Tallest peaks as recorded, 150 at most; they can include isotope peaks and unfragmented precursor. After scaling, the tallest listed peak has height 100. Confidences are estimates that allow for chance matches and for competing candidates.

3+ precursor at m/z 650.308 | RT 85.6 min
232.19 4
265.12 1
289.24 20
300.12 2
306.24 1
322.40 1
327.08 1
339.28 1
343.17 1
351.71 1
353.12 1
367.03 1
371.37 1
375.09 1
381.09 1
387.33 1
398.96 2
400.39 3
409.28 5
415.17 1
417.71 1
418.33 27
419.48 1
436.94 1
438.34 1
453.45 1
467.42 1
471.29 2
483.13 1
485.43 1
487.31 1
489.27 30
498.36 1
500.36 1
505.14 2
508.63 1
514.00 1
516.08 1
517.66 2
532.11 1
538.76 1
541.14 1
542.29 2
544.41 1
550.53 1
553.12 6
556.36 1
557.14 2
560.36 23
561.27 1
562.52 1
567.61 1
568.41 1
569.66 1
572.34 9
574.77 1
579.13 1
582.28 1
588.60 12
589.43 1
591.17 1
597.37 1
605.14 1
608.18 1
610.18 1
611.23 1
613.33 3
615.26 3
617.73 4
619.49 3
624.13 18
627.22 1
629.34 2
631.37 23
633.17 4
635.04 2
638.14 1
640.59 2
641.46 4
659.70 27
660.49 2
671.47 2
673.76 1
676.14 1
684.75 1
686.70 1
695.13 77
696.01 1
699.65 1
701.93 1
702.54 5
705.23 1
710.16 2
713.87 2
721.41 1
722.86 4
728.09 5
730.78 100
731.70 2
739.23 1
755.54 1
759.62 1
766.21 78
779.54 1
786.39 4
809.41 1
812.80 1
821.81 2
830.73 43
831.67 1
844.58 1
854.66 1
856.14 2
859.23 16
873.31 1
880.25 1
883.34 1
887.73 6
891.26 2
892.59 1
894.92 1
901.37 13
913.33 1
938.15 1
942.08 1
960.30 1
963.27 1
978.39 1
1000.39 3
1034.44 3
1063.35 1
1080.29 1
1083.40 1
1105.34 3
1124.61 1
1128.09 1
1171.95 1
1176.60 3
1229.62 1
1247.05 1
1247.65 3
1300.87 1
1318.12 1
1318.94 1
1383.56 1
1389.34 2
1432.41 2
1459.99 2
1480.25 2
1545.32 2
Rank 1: not identified

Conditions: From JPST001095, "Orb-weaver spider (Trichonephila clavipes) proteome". Sample origin: Trichonephila clavipes. Conditions of this sample: material: dragline silk. Protease used: trypsin. The mass spectrometer used for acquisition was LTQ Orbitrap. Expect fragment mass errors of up to 0.5 m/z.